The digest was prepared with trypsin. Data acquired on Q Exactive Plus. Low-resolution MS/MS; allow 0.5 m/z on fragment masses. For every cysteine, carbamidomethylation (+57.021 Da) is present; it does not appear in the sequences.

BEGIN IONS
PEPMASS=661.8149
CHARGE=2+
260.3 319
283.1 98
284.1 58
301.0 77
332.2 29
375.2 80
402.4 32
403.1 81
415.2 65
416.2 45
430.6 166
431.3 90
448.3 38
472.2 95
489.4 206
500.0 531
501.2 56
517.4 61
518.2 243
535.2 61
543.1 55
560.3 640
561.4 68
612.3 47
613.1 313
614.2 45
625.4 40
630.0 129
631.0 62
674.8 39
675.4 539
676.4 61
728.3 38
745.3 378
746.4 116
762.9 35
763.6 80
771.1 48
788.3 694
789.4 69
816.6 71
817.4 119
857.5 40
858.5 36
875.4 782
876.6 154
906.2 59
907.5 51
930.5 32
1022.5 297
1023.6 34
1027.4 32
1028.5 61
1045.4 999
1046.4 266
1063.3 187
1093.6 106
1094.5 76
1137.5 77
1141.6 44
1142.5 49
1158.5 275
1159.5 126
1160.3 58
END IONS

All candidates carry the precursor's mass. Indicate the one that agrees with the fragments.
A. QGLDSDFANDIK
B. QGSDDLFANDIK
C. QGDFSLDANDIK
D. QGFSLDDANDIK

Candidate C, QGDFSLDANDIK.

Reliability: very strong
Assignments: 260.3 is y2 | 375.2 is y3 | 489.4 is y4 | 560.3 is y5 | 675.4 is y6 | 788.3 is y7 | 875.4 is y8 | 1022.5 is y9 | 1137.5 is y10 | 301.0 is b3 | 448.3 is b4 | 535.2 is b5 | 1063.3 is b10 | 472.2 is y4-NH3 | 857.5 is y8-H2O | 283.1 is b3-H2O | 431.3 is b4-NH3 | 517.4 is b5-H2O | 518.2 is b5-NH3 | 745.3 is b7-H2O | 817.4 is b8-NH3 | 930.5 is b9-H2O | 1045.4 is b10-H2O | 1158.5 is b11-H2O | 561.4 is y5 iso1 | 676.4 is y6 iso1 | 789.4 is y7 iso1 | 876.6 is y8 iso1 | 1023.6 is y9 iso1